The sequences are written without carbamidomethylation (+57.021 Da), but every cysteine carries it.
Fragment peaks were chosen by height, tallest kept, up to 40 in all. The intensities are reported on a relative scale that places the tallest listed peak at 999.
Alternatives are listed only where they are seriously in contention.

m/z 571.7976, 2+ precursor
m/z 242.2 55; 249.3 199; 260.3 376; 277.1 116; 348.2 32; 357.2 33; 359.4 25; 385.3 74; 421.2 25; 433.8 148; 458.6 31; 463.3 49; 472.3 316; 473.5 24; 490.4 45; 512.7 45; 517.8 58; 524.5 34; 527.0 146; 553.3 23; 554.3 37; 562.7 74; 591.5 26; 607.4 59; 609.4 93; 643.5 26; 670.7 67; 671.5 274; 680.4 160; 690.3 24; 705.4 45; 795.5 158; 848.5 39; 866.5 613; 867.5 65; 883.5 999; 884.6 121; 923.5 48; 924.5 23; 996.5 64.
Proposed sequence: YLADAHPDIK, probability 99%
Theoretical neutral mass: 1141.5768 Da; Intensity explained: 83%; Bonds covered: 8 of 9; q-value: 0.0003; Precursor neutral mass: 1141.581 Da
Identified fragments:
m/z 242.2 55 [y2-H2O]; 249.3 199 [a2]; 260.3 376 [y2]; 277.1 116 [b2]; 348.2 32 [b3]; 357.2 33 [y3-H2O]; 359.4 25 [unknown]; 385.3 74 [unknown]; 421.2 25 [unknown]; 433.8 148 [y8++]; 458.6 31 [unknown]; 463.3 49 [b4]; 472.3 316 [y4]; 473.5 24 [y4 isotope]; 490.4 45 [y9++]; 512.7 45 [unknown]; 517.8 58 [unknown]; 524.5 34 [unknown]; 527.0 146 [unknown]; 553.3 23 [unknown]; 554.3 37 [unknown]; 562.7 74 [unknown]; 591.5 26 [y5-H2O]; 607.4 59 [unknown]; 609.4 93 [y5]; 643.5 26 [a6]; 670.7 67 [unknown]; 671.5 274 [b6]; 680.4 160 [y6]; 690.3 24 [unknown]; 705.4 45 [unknown]; 795.5 158 [y7]; 848.5 39 [y8-H2O]; 866.5 613 [y8]; 867.5 65 [y8 isotope]; 883.5 999 [b8]; 884.6 121 [b8 isotope]; 923.5 48 [unknown]; 924.5 23 [unknown]; 996.5 64 [b9].

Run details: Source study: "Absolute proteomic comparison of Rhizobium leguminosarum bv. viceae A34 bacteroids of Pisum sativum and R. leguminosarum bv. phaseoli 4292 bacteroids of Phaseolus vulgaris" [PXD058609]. Recorded for this sample: material: root nodule bacteroids. The protease here was trypsin. Run on LTQ Orbitrap, fragmented with CID. Fragment masses are of low resolution, good to about 0.5 m/z.